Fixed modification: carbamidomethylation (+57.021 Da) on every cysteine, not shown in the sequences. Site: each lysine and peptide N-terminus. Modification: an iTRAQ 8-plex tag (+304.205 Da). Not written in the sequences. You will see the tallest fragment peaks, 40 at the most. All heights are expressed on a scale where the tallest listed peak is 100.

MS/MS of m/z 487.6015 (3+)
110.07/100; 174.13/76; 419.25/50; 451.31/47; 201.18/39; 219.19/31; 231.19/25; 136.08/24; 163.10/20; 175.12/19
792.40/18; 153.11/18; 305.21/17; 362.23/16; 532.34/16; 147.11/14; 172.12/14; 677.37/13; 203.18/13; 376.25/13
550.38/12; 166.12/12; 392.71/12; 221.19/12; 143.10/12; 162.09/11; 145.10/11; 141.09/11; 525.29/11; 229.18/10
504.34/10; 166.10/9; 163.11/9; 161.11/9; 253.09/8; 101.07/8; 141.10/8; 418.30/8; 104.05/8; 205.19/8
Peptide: NLHDAFNVAR
ID confidence: very high, 99%
Modified residues: only the fixed ones
Molecular formula: C57[13C]7H101N20[15N]O18
Theoretical neutral mass: 1459.7839 Da
Error: -0.8 ppm
Backbone bonds with an ion: 5 of 9
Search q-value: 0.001
Measured neutral mass: 1459.783 Da
Residues the ladder does not order: A5-A9
Annotated peaks:
110.07/100 (imm(H)); 174.13/76 (unassigned); 419.25/50 (b1); 451.31/47 (unassigned); 201.18/39 (unassigned); 219.19/31 (unassigned); 231.19/25 (unassigned); 136.08/24 (unassigned); 163.10/20 (unassigned); 175.12/19 (y1)
792.40/18 (y7); 153.11/18 (unassigned); 305.21/17 (tag ion); 362.23/16 (unassigned); 532.34/16 (b2); 147.11/14 (unassigned); 172.12/14 (unassigned); 677.37/13 (y6); 203.18/13 (unassigned); 376.25/13 (unassigned)
550.38/12 (unassigned); 166.12/12 (unassigned); 392.71/12 (b4(2+)); 221.19/12 (unassigned); 143.10/12 (unassigned); 162.09/11 (unassigned); 145.10/11 (unassigned); 141.09/11 (unassigned); 525.29/11 (unassigned); 229.18/10 (unassigned)
504.34/10 (a2); 166.10/9 (unassigned); 163.11/9 (unassigned); 161.11/9 (unassigned); 253.09/8 (unassigned); 101.07/8 (unassigned); 141.10/8 (unassigned); 418.30/8 (unassigned); 104.05/8 (unassigned); 205.19/8 (unassigned)

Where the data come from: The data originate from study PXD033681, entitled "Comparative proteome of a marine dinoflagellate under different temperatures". The analysed material came from Prorocentrum donghaiense. Conditions of this sample: material: cells; medium: K medium in filtered seawater (30 psu); itraq mix: 19, 22, 25 and 28 °C, two biological replicates each. The protease here was trypsin. Spectra from Q Exactive, fragmentation method HCD.